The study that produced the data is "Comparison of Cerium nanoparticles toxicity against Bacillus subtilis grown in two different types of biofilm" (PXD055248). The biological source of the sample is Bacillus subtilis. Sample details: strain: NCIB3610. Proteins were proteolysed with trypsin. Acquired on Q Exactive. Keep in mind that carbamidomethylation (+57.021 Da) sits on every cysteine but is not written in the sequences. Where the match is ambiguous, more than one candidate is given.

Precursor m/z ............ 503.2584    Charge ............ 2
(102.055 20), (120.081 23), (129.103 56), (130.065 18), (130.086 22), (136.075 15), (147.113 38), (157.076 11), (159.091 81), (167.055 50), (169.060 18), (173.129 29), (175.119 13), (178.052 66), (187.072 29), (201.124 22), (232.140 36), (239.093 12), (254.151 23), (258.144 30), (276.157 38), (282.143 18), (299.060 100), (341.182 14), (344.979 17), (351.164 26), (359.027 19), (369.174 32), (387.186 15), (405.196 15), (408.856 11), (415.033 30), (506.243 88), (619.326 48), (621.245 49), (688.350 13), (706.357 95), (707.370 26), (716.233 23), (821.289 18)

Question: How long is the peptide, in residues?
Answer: Number of residues: 9.

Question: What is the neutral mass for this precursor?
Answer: 1004.502 Da; that is (m/z − 1.00728) times 2.

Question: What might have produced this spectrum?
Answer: EGLSLTEEK
Reliability: confident
Next best: none

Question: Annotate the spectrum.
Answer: y6 706.357; y4 506.243; y1-H2O 129.103; y5 619.326; y2 276.157; y1 147.113; b4-H2O 369.174; y2-H2O 258.144; b2 187.072; y1-NH3 130.086; a1 102.055; b3-H2O 282.143; b2-H2O 169.060; b4 387.186; y3 405.196; y6-H2O 688.350

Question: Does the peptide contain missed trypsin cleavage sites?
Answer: None present.